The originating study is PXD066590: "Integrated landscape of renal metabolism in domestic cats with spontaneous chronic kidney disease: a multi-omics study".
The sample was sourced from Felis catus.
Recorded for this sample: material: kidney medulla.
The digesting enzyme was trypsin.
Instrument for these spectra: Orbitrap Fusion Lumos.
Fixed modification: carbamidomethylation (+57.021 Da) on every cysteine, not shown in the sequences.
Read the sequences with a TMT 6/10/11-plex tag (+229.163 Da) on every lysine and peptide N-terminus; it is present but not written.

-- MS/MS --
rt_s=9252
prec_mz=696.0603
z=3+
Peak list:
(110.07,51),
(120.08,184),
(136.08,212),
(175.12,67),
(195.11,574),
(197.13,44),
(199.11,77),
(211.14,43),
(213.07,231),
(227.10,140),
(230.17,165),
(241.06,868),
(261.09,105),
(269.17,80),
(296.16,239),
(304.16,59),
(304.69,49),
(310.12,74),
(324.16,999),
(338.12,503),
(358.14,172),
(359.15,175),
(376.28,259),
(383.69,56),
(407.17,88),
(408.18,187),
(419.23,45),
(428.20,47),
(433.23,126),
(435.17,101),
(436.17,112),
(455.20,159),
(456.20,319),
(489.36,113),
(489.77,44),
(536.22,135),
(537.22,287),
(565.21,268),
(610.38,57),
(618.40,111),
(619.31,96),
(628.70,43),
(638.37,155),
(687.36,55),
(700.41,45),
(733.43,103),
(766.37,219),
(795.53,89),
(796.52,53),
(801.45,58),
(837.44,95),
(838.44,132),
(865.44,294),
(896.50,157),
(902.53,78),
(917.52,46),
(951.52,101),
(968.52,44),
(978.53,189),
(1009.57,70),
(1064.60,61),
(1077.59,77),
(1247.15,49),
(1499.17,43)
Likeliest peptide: GM[+15.9949]GGAFVLVLYDELK, probability 0.50; or GM[+15.9949]GGAFVLVLYDEIK, probability 0.50
Observed mass: 2085.159 Da
Interpreted peaks for the leading candidate:
b7 865.44
y1 376.28
b6 766.37
Imm-Y 136.08
b8 978.53
Imm-F 120.08
cleaved tag 230.17
y5 896.50
y2 489.36
y3 618.40
y4 733.43
b5 619.31
b9 1077.59
y6 1009.57
b7-CH4SO 801.45